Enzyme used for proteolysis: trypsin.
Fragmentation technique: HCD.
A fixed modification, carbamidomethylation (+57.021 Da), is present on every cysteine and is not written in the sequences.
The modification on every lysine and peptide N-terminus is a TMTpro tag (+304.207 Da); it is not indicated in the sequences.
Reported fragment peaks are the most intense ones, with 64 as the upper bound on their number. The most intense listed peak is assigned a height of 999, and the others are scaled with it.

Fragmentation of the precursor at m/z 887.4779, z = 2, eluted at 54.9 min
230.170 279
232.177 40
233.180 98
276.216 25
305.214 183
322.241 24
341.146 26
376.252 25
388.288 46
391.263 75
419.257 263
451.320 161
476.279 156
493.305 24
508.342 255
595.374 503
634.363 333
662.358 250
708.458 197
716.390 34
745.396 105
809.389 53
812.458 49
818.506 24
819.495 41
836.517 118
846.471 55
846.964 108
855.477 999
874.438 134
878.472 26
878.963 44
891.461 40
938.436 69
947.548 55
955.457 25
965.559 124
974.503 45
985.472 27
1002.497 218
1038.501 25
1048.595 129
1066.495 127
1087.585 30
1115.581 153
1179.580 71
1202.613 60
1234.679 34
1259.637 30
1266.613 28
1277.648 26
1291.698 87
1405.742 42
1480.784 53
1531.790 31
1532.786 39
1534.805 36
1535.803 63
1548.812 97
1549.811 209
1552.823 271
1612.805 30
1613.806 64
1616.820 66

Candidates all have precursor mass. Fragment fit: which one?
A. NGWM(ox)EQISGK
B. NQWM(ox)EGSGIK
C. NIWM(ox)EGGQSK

A. In terms of matched b and y ions, the counts are 14 for A, 4 for B and 2 for C.

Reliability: 99%
Ions assigned:
305.21 whole tag
391.26 a1+
419.26 b1+
451.32 y1+
476.28 b2+
508.34 y2+
595.37 y3+
634.36 a3+
662.36 b3+
708.46 y4+
745.40 b4-CH4SO+
809.39 b4+
818.51 y5-H2O+
819.50 y5-NH3+
836.52 y5+
855.48 p-CH4SO++
874.44 b5-CH4SO+
878.47 p-H2O++
878.96 p-NH3++
938.44 b5+
947.55 y6-H2O+
965.56 y6+
1002.50 b6-CH4SO+
1038.50 a6+
1048.60 y7-CH4SO+
1066.50 b6+
1115.58 b7-CH4SO+
1179.58 b7+
1202.61 b8-CH4SO+
1234.68 y8-CH4SO+
1259.64 b9-CH4SO+
1266.61 b8+
1291.70 y9-CH4SO+